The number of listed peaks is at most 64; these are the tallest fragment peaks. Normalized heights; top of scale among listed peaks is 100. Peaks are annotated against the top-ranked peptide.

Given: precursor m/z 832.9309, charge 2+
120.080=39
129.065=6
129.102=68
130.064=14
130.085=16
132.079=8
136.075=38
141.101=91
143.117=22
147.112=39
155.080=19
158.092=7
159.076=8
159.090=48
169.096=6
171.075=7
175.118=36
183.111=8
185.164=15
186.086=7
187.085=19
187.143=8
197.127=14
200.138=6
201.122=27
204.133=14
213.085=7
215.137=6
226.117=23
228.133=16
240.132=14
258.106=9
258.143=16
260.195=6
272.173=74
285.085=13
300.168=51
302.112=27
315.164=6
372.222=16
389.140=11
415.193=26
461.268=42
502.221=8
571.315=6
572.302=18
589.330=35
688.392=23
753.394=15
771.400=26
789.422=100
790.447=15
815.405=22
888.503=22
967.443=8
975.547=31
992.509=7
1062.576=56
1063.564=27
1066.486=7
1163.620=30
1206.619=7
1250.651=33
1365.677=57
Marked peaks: 129.102 = y(1)-H2O; 130.085 = y(1)-NH3; 147.112 = y(1); 158.092 = internal QG-CO; 159.090 = imm(W); 183.111 = internal VT-H2O; 186.086 = internal QG; 200.138 = internal VQ-CO; 201.122 = internal VT; 228.133 = internal VQ; 240.132 = internal GSL-H2O; 258.143 = internal GSL; 260.195 = y(2); 272.173 = a(2); 300.168 = b(2); 302.112 = internal WD; 315.164 = internal GGSL; 389.140 = internal WDS; 415.193 = b(3); 461.268 = y(5); 502.221 = b(4); 571.315 = y(6)-H2O; 572.302 = y(6)-NH3; 589.330 = y(6); 688.392 = y(7); 888.503 = y(9); 975.547 = y(10); 1062.576 = y(11); 1163.620 = y(12); 1250.651 = y(13); 1365.677 = y(14)
Top hit: IWDSTSSVTVQGGSLK
Probability correct: 0.99
Modified residues: none | Chemical formula: C72H117N19O26 | Calculated mass: 1663.8417 Da | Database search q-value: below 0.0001 | From protein: Uncharacterized protein (PTTT1_LOCUS37588, A0A8J9X4X0) | Position in protein: 32-47 | Measured neutral mass: 1663.847 Da | Residues the ladder does not order: I1-W2, V8-T9, G12-S14

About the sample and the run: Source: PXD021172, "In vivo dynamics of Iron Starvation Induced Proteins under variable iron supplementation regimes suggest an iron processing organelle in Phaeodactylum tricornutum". Derived from Phaeodactylum tricornutum. Sample details: material: cells. enzyme=trypsin. Instrument | Q Exactive Plus.